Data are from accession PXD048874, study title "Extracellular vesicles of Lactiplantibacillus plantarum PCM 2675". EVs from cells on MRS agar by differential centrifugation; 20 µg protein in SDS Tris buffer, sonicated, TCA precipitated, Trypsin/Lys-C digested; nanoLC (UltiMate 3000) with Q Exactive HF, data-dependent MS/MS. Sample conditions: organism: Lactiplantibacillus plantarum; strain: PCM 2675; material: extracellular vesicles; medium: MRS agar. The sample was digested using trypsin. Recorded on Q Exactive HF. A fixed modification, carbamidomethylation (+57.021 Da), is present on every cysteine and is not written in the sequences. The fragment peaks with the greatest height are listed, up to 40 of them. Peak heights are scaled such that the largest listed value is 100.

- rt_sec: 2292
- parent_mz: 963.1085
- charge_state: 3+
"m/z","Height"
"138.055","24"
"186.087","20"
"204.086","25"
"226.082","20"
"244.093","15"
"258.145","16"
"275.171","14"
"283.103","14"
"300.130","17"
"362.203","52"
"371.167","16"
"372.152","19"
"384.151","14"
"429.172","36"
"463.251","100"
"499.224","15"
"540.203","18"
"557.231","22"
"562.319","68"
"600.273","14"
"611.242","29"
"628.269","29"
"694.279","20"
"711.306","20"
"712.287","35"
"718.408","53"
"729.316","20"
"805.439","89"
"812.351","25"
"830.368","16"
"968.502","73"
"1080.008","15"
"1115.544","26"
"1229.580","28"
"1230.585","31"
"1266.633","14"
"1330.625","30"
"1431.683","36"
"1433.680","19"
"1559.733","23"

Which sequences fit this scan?
ANNEQATTQNQQQTTNM(+15.99)YSGVVTSQK, secure, 99%

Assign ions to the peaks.
275.171,y2
362.203,y3
463.251,y4
562.319,y5
718.408,y7
805.439,y8
968.502,y9
1115.544,y10
1229.580,y11
1330.625,y12
1431.683,y13
1559.733,y14
1080.008,y19++
186.087,b2
300.130,b3
429.172,b4
557.231,b5
628.269,b6
729.316,b7
830.368,b8
258.145,y2-NH3
1266.633,y12-CH4SO
283.103,b3-NH3
540.203,b5-NH3
611.242,b6-NH3
711.306,b7-H2O
712.287,b7-NH3
812.351,b8-H2O
600.273,a6
226.082,internal-NE-H2O
244.093,internal-NE
371.167,internal-QNQ
372.152,internal-NEQ
499.224,internal-QNQQ
1230.585,y11 isotope

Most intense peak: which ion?
Peak m/z 463.251 -> y4: the last 4 residues (TSQK), charge 1+.